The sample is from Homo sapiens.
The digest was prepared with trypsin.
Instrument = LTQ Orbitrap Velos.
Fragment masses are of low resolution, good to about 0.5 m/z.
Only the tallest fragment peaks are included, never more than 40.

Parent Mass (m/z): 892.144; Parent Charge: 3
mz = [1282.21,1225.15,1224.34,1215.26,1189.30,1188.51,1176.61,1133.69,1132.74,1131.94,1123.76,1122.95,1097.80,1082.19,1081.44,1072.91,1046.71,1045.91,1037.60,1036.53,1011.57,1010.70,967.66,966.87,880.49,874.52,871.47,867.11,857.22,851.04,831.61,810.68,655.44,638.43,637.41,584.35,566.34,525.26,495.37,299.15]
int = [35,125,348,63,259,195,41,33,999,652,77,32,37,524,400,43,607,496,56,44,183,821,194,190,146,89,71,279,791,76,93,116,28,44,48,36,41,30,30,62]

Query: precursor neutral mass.
Neutral mass: 2673.410 Da; formula: (m/z − 1.00728) × 3.

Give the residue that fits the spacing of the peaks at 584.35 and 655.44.
Gap of 71.09 observed, consistent with residue mass 71.04 for alanine (A).

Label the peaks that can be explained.
1176.61: y10; 831.61: y14²⁺; 867.11: y15²⁺ +A; 966.87: y17²⁺ +EA; 1010.70: y18²⁺ +S; 1045.91: y19²⁺ +A; 1081.44: y20²⁺ +A; 1131.94: y21²⁺ +T; 1224.34: y23²⁺ +AL; 299.15: b3 +INA; 584.35: b6 +LTA; 655.44: b7 +A; 871.47: b9 +SE; 1215.26: y23-H2O²⁺; 810.68: y23-H2O³⁺; 566.34: b6-H2O; 637.41: b7-H2O; 1188.51: y22²⁺ or b23-H2O²⁺

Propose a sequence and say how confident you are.
INALTAASEAAC(cam)LIVSVDETIK(+8)NPR(+10)
Confidence in the match: 0.99